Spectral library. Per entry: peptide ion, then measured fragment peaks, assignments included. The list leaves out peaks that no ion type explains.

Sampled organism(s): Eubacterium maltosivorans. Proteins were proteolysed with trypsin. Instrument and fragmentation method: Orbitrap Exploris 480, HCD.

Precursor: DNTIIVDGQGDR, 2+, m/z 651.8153
(230.077 m/z, 23) b2
(313.115 m/z, 44) b3-H2O
(331.127 m/z, 18) b3
(532.248 m/z, 23) y5
(647.275 m/z, 43) y6
(746.343 m/z, 71) y7
(859.425 m/z, 100) y8
P(correct): 0.99